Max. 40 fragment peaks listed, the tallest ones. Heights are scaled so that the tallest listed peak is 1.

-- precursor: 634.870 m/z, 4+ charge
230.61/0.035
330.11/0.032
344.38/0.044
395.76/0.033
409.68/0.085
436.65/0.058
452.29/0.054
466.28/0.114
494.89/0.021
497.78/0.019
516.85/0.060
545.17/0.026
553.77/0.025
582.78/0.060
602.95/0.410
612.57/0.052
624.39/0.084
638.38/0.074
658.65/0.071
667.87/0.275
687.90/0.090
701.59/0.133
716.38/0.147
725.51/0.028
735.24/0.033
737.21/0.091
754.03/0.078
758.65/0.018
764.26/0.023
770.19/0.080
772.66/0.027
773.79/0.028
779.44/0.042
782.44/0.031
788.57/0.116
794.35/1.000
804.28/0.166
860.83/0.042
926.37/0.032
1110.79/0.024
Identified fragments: {"553.77": "y7++", "667.87": "y10++ +AVG", "804.28": "y13++ +TGD", "737.21": "y16+++ +K[TMT6plex]ML", "409.68": "b3++ +[TMT6plex]-VK[TMT6plex]M", "466.28": "b4++ +L", "687.90": "b9++", "772.66": "b11++ +GI", "701.59": "b14+++ +AK[TMT6plex]E", "788.57": "b16+++ +TC[Carbamidomethyl]"}
Interpretation: [TMT6plex]-VK[TMT6plex]MLTGDAVGIAK[TMT6plex]ETC[Carbamidomethyl]R
Confidence: confident
Matched intensity: 29% | Organism: Saccharomyces cerevisiae | Observed mass: 2535.451 Da

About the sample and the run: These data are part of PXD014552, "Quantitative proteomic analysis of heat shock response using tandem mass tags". Taxonomy: Saccharomyces cerevisiae. Sample conditions: run type: fraction series; method: TMT 2-plex, multinotch SPS-MS3, Orbitrap Fusion; fraction: super-fraction 7. MS2 resolution: low (0.5 m/z tolerance).